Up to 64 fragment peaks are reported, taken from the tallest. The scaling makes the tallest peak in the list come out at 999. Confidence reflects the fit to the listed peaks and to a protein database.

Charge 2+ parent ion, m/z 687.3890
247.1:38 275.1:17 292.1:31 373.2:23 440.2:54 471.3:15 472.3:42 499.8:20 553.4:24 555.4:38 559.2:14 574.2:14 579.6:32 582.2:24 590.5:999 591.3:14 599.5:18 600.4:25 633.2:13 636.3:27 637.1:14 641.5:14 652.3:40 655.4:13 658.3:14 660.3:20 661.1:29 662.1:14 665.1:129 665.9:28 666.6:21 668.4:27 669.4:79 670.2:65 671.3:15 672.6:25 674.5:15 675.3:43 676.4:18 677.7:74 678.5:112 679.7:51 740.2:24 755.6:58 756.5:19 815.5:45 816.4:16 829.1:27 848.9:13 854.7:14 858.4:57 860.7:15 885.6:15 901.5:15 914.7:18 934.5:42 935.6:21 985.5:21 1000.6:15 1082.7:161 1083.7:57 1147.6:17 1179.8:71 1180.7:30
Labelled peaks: y4 440.2, y5 553.4, y6 652.3, y7 815.5, y9 985.5, y10 1082.7, y11 1179.8, y11 2+ 590.5, b2 292.1, b8 934.5, prec-H2O 2+ 678.5, y7 iso1 816.4, b8 iso1 935.6, y10 iso1 1083.7, y11 iso1 1180.7
Candidates:
- [+57.0215]-HPPAVYVLPPAR (more likely than not)
- H[+57.0215]PPAVYVLPPAR (less likely)
These differ only in where the modification sits.
Observed mass: 1372.763 Da

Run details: This sample is of Rattus norvegicus origin. Sample conditions: strain: A10 (ATCC CRL-1476); material: aortic vascular smooth muscle cells; medium: high glucose DMEM with 10% fetal bovine serum; treatment: rabbit serum control pull-down; extract: immunoprecipitate eluate. Enzyme: trypsin. The instrument in this experiment was LTQ Orbitrap Elite; ions were fragmented by CID. Fragment m/z values are accurate only to about 0.5.